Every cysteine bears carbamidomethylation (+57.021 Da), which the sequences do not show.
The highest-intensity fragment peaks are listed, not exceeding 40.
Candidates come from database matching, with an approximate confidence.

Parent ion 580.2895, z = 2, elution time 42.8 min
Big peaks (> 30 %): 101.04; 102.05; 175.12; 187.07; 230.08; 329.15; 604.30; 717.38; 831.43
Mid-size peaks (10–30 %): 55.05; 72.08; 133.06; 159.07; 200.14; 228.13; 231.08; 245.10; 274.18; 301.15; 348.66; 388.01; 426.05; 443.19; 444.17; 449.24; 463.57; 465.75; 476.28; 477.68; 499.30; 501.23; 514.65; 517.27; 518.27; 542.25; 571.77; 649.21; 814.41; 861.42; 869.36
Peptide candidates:
* [+43.0058]-GEVNISQDVR - high, 90%
PTMs: carbamylation on the N-terminus
Explained intensity: 68%
Bond coverage: 8 of 9
Protein match: Large ribosomal subunit protein uL30 (rpl30P, I3R7N8)
Residues the ladder does not order: Q7-D8
Identified fragments: 175.12 y1; 274.18 y2; 517.27 y4; 604.30 y5; 717.38 y6; 831.43 y7; 465.75 y8^2; 101.04 b1; 230.08 b2; 329.15 b3; 443.19 b4; 814.41 y7-NH3; 869.36 b8-NH3; 301.15 a3; 571.77 precursor-NH3^2; 200.14 internal NI-CO; 228.13 internal NI; 72.08 imm(V); 102.05 imm(E)

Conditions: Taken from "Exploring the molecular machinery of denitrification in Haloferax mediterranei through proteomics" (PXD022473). The sample analysed here came from Haloferax mediterranei ATCC 33500. Experimental condition: strain: R-4 (ATCC 33500); material: membrane fraction (detergent micelles); genotype: wild type; treatment: anaerobic with 50 mM nitrate (denitrifying); time: 6 days anaerobic incubation; medium: 20% salt water with 0.5% yeast extract; extract: Triton X-100 solubilised membrane proteins; method: reversed-phase peptide LC, positive ESI QTOF, Auto MS/MS. Digestion was done with trypsin. Fragmentation was done with CID.